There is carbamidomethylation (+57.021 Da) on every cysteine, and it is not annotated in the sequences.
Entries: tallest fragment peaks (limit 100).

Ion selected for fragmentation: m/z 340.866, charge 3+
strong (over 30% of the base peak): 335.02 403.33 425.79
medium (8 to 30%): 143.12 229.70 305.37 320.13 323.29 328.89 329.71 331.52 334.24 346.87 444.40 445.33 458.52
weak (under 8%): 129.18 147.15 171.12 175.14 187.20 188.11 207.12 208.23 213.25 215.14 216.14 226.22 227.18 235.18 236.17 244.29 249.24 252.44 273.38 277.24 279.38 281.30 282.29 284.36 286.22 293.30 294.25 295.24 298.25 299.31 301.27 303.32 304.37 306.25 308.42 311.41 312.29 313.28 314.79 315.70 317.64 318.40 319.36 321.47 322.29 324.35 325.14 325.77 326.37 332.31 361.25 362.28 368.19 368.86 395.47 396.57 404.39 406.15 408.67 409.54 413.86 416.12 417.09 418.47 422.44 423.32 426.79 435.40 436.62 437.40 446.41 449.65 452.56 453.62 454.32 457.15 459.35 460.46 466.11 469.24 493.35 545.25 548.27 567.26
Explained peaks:
mz,ion
229.70,y4++
328.89,b3
335.02,prec-H2O+++
346.87,y6++
403.33,y7++
Match: NTLPHPLTK, fairly high
Modified residues: none
Share of listed intensity explained: 25%
Cleavages seen: 3 of 8
Precursor neutral mass: 1019.576 Da
Residues whose order the peaks leave open: N1-T2, P4-H5, P6-K9

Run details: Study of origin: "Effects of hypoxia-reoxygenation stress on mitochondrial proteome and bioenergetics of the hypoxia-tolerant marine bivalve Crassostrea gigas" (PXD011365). This one is from Magallana gigas. The sample: material: gill mitochondria; extract: phosphoprotein-enriched mitochondrial proteins. Enzyme used for proteolysis: trypsin. Fragment masses are of low resolution, good to about 0.5 m/z.